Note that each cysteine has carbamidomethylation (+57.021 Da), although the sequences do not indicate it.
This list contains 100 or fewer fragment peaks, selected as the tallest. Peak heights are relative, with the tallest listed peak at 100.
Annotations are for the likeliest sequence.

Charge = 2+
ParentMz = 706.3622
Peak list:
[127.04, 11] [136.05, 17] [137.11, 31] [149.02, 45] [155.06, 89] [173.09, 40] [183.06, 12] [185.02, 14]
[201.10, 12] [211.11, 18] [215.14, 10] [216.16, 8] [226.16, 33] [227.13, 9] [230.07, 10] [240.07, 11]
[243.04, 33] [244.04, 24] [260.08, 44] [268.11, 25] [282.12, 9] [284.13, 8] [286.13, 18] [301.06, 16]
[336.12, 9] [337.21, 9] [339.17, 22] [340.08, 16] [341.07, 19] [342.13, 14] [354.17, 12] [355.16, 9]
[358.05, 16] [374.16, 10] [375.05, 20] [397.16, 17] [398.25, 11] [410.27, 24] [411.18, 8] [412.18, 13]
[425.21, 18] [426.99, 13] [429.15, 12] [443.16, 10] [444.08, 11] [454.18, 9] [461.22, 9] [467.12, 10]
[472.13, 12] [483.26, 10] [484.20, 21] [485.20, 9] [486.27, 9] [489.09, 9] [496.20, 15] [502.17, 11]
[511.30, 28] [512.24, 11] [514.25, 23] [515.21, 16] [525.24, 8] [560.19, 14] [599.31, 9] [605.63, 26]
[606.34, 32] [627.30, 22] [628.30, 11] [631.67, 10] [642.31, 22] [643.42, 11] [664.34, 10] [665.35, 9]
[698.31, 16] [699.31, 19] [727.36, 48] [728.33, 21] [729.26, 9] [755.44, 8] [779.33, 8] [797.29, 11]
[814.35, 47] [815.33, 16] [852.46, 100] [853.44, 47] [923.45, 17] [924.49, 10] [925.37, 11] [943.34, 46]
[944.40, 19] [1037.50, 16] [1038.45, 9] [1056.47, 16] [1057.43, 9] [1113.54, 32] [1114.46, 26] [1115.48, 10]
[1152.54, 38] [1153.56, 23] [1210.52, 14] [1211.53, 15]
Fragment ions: y1-H2O 137.11 | y1 155.06 | y2 226.16 | b2-NH3 243.04 | b2 260.08 | y3 339.17 | b3-NH3 358.05 | b3 375.05 | y4 410.27 | y4 isotope 411.18 | a4 461.22 | b4-NH3 472.13 | b4 489.09 | y5 511.30 | y5 isotope 512.24 | b5 560.19 | y6 642.31 | y6 isotope 643.42 | y7 755.44 | y8 852.46 | y8 isotope 853.44 | y9 923.45 | y9 isotope 924.49 | y10 1037.50 | y10 isotope 1038.45 | y11 1152.54 | y11 isotope 1153.56
Peptide candidates:
1. MQDNAPLMTALAK(+8) | confident
Modified residues: a heavy SILAC label on K13; Calculated mass: 1410.7091 Da; Intensity explained: 37%; Protein match: Signal recognition particle receptor subunit alpha (SRPRA, P08240); Protein positions: 525-537; Stretches of unproven order: M1-Q2

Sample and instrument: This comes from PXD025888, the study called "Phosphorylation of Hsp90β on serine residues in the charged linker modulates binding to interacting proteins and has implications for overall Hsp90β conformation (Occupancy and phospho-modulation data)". Species sampled: Homo sapiens. The spectra were recorded on Orbitrap Fusion. Expect fragment mass errors of up to 0.5 m/z.